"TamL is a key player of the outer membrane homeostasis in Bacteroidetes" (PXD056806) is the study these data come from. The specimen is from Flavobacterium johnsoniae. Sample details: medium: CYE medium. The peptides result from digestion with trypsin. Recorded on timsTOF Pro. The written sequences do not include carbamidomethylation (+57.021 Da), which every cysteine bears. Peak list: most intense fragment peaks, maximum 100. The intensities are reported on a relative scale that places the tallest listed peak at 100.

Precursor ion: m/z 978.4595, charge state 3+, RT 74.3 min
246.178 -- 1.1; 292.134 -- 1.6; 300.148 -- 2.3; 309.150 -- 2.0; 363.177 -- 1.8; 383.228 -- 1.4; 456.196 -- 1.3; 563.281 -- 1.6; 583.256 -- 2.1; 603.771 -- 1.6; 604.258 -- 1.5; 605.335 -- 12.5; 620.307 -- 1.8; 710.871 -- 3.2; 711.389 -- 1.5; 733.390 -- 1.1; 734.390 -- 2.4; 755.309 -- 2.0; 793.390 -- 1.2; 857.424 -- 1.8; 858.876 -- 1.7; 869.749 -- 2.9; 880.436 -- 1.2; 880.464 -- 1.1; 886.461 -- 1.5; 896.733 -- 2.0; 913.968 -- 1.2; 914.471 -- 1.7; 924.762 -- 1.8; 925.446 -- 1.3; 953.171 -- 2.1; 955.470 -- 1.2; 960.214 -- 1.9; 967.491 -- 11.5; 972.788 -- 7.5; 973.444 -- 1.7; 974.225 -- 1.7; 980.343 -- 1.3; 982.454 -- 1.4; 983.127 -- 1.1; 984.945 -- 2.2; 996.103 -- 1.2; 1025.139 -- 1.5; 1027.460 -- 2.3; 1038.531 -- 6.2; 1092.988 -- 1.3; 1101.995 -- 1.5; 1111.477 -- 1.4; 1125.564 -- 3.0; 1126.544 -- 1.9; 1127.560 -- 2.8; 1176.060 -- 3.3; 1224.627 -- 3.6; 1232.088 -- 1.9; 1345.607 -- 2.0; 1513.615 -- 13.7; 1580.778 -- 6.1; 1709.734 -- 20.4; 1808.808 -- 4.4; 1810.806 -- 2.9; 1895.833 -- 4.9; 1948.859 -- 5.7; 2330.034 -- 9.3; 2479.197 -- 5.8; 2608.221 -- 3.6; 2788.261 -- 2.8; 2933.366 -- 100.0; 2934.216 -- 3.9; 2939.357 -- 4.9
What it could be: {"YYQQGDSQHVFCPVVSASFQPFDVK": "secure, 99%"}
Mods: only the fixed ones; Monoisotopic mass: 2932.3490 Da; Precursor mass error: +2.6 ppm; Backbone bonds with an ion: 16 of 24; Neutral mass: 2932.357 Da; Residues whose order the peaks leave open: G5-D6, S7-H9, P13-V14, P21-D23, V24-K25
What each peak is: 2933.366 [precursor] | 1709.734 [b14] | 1513.615 [b12] | 605.335 [y5] | 967.491 [y8] | 972.788 [precursor-NH3+++] | 1038.531 [y9] | 1580.778 [y14] | 2479.197 [y22] | 1948.859 [b17-H2O] | 1895.833 [b16] | 1808.808 [b15] | 1224.627 [y11] | 1176.060 [y21++] | 710.871 [y13++] | 1125.564 [y10] | 869.749 [y23+++] | 1027.460 [b18++] | 583.256 [b4] | 755.309 [b6] | 914.471 [y16++ isotope] | 563.281 [y10++] | 603.771 [b10++] | 383.228 [internal-PVVS] | 913.968 [y16++] | 246.178 [y2] | 733.390 [y6] | 880.464 [y7]